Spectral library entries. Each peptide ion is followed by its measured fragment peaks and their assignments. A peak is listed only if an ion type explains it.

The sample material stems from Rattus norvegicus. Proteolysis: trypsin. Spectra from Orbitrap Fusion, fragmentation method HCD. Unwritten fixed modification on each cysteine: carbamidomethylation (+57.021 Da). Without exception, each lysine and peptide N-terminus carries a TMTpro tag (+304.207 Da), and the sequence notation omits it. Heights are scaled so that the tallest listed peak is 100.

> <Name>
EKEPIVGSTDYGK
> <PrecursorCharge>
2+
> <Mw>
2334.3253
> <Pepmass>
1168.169
(305.214 52) "tag ion"
(406.262 18) "a1"
(434.257 31) "b1"
(451.320 37) "y1"
(508.341 82) "y2"
(562.351 27) "KE internal"
(671.405 96) "y3"
(786.431 20) "y4"
(838.563 18) "a2"
(866.558 54) "b2"
(887.481 11) "y5"
(967.606 40) "a3"
(974.512 12) "y6"
(995.601 100) "b3"
(1031.534 42) "y7"
(1092.651 21) "b4"
(1130.602 15) "y8"
(1177.741 35) "a5"
(1205.735 36) "b5"
(1304.805 16) "b6"
(1340.731 22) "y10"
(1664.930 19) "b10"
END
Confidence: near certain